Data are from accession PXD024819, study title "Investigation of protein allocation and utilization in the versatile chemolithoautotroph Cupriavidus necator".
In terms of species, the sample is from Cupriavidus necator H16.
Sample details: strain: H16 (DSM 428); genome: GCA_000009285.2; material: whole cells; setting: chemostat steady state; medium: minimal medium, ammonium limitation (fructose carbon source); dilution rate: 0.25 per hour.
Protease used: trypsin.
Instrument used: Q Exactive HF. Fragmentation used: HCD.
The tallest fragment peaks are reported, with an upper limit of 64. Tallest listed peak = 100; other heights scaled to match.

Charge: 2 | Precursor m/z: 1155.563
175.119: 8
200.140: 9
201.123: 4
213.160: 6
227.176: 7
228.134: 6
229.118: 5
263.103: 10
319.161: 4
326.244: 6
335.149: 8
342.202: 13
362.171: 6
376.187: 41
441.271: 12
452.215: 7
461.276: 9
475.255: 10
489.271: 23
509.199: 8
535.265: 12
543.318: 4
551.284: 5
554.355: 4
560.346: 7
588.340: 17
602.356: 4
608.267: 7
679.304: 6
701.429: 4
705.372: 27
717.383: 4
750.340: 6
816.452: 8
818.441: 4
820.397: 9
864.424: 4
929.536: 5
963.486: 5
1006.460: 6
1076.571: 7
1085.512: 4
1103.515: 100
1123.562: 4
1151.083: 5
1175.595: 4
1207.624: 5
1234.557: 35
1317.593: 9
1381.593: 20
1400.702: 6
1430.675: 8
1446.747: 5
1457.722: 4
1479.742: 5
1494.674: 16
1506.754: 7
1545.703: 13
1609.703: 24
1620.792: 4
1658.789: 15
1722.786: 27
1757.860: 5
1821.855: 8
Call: FDLLVLDLM(ox)MPGEDGLSIC(cam)R
Est. probability: 0.99
PTMs: oxidation on M9 and carbamidomethylation on C19
Formula: C100H164N24O32S3
Monoisotopic mass: 2309.1106 Da
Explained intensity: 78%
Bonds covered: 15 of 19
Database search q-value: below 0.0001
Protein: Response regulator, OmpR-family (ompR, Q0KBM3)
Annotated peaks:
175.119: 8 (y1)
200.140: 9 (unassigned)
201.123: 4 (int LS)
213.160: 6 (int LV)
227.176: 7 (int LL)
228.134: 6 (unassigned)
229.118: 5 (int DL)
263.103: 10 (b2)
319.161: 4 (unassigned)
326.244: 6 (int LLV)
335.149: 8 (y2)
342.202: 13 (int DLL)
362.171: 6 (unassigned)
376.187: 41 (b3)
441.271: 12 (int DLLV)
452.215: 7 (unassigned)
461.276: 9 (a4)
475.255: 10 (unassigned)
489.271: 23 (b4)
509.199: 8 (unassigned)
535.265: 12 (y4)
543.318: 4 (unassigned)
551.284: 5 (unassigned)
554.355: 4 (unassigned)
560.346: 7 (a5)
588.340: 17 (b5)
602.356: 4 (unassigned)
608.267: 7 (unassigned)
679.304: 6 (unassigned)
701.429: 4 (b6)
705.372: 27 (y6)
717.383: 4 (unassigned)
750.340: 6 (unassigned)
816.452: 8 (b7)
818.441: 4 (unassigned)
820.397: 9 (y7)
864.424: 4 (unassigned)
929.536: 5 (b8)
963.486: 5 (unassigned)
1006.460: 6 (y9)
1076.571: 7 (b9)
1085.512: 4 (y10-H2O)
1103.515: 100 (y10)
1123.562: 4 (prec-CH4SO(2+))
1151.083: 5 (unassigned)
1175.595: 4 (unassigned)
1207.624: 5 (unassigned)
1234.557: 35 (y11)
1317.593: 9 (y12-CH4SO)
1381.593: 20 (y12)
1400.702: 6 (unassigned)
1430.675: 8 (y13-CH4SO)
1446.747: 5 (unassigned)
1457.722: 4 (unassigned)
1479.742: 5 (unassigned)
1494.674: 16 (y13)
1506.754: 7 (unassigned)
1545.703: 13 (y14-CH4SO)
1609.703: 24 (y14)
1620.792: 4 (unassigned)
1658.789: 15 (y15-CH4SO)
1722.786: 27 (y15)
1757.860: 5 (b16-H2O)
1821.855: 8 (y16)